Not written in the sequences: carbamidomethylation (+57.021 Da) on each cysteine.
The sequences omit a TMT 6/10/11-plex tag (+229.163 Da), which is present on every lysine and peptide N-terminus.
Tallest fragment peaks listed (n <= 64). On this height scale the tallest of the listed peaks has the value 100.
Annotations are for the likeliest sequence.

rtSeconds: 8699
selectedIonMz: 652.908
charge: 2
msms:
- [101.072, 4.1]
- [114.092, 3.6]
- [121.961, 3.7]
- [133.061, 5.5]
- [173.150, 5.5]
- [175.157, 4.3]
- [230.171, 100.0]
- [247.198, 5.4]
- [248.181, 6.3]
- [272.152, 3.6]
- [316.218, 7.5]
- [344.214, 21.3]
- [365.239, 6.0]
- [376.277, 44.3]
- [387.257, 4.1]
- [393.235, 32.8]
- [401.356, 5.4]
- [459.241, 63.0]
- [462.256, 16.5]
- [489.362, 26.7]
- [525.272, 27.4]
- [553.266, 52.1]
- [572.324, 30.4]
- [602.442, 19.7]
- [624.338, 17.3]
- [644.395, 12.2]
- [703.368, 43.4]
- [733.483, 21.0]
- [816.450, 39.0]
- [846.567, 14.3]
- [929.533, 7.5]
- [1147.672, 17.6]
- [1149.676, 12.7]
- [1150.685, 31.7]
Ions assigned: y1 +K at 376.277, y2 +I at 489.362, y3 +L at 602.442, y4 +M at 733.483, y5 +I at 846.567, b1 +N at 344.214, b2 +D at 459.241, b3 +I at 572.324, b4 +M at 703.368, b5 +L at 816.450, b6 +I at 929.533, a1 at 316.218, precursor-NH3++ at 644.395, intact tag at 230.171
Putative peptide: NDIMLIK
Probability correct: 90%
Lower-ranked matches: NDLMLIK, 10%
Elemental formula: C53[13C]8H107N11[15N]2O15S
Backbone bonds with an ion: 6 of 6

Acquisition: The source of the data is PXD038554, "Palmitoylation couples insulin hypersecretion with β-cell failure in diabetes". Taxon: Mus musculus. Islet lysates blocked with MMTS, palmitoylated proteins captured on thiopropyl-sepharose with hydroxylamine cleavage (acyl-RAC), trypsin digested, TMT10plex labelled, nano-LC-MS/MS on Q Exactive HF. Recorded for this sample: material: pancreatic islets; extract: acyl-RAC palmitoylated protein enrichment. Proteins were subjected to digestion with trypsin. Instrument: Q Exactive HF.